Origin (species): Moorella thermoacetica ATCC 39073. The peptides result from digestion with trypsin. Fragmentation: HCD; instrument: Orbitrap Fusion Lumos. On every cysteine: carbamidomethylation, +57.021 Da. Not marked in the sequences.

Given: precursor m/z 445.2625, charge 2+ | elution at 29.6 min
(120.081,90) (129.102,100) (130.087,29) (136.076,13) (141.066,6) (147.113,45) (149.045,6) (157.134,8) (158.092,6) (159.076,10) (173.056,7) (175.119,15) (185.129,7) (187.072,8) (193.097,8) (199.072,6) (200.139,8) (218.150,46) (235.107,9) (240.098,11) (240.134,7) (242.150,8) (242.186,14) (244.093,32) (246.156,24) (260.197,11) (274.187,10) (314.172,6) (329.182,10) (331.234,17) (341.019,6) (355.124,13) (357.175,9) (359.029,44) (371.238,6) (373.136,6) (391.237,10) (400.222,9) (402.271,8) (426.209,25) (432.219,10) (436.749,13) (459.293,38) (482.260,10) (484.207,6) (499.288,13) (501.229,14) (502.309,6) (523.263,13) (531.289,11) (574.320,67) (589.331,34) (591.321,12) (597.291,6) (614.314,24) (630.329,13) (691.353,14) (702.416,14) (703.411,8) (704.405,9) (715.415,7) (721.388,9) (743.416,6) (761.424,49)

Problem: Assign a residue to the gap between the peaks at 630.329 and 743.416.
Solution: The peaks are 113.087 apart, matching leucine or isoleucine (L/I) with residue mass 113.084.

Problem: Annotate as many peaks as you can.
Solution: 129.102 -> y1-H2O, 761.424 -> y7, 147.113 -> y1, 130.087 -> y1-NH3, 242.186 -> y2-H2O, 630.329 -> b6, 436.749 -> parent-NH3^2, 499.288 -> b5, 591.321 -> y5, 260.197 -> y2, 391.237 -> y3, 482.260 -> b5-NH3, 704.405 -> y6, 743.416 -> b7

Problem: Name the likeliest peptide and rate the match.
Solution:
* KGLAEMLK - firm, 99%
Probably mixed in: RPGDPPALVADAR (3+, m/z 445.58): 175.119 -> y1, 246.156 -> y2, 426.209 -> b4, 432.219 -> y4, 523.263 -> b5, 531.289 -> y5, 691.353 -> b7, 715.415 -> y7